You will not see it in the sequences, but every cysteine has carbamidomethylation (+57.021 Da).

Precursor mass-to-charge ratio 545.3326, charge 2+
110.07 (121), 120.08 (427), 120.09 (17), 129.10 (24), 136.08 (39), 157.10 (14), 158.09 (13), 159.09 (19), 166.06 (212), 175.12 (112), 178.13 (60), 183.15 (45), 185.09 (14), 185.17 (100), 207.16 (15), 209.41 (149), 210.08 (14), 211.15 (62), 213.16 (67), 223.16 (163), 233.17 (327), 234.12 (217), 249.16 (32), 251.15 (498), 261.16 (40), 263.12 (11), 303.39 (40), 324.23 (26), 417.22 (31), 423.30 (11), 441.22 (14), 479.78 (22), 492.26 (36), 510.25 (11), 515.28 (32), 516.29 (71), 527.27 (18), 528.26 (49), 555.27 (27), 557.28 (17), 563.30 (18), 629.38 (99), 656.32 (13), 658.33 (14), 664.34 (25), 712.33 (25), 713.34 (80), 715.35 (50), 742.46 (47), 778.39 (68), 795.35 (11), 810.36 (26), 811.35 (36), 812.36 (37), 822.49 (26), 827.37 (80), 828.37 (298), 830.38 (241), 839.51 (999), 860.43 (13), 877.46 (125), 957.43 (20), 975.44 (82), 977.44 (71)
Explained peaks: 175.12: y1, 417.22: y4, 516.29: y5, 629.38: y6, 742.46: y7, 839.51: y8, 251.15: b2, 158.09: y1-NH3, 822.49: y8-NH3, 223.16: a2, 324.23: internal PLI, 423.30: internal PLIV, 110.07: immonium H
Best match: LHPLIVGNAR
P(correct): 99%
Close rivals: none found
Modified residues: none
Molecular formula: C49H84N16O12
Theoretical neutral mass: 1088.6455 Da
Precursor mass error: +4.8 ppm
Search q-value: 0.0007
Protein: Probable cytochrome P450 12a4, mitochondrial (Cyp12a4, Q9VE00)
Location: 395-404
Organism: Drosophila melanogaster
Neutral mass: 1088.651 Da
Residues the ladder does not order: L1-H2, G7-A9

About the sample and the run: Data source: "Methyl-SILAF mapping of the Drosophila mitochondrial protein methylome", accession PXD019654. Species: Drosophila melanogaster. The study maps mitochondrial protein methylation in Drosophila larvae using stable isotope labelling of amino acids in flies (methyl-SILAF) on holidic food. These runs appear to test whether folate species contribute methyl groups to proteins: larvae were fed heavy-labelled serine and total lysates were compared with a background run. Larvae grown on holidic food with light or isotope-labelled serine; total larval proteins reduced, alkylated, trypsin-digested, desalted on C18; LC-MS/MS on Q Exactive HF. Proteins were digested with trypsin. Ion dissociation was performed by HCD.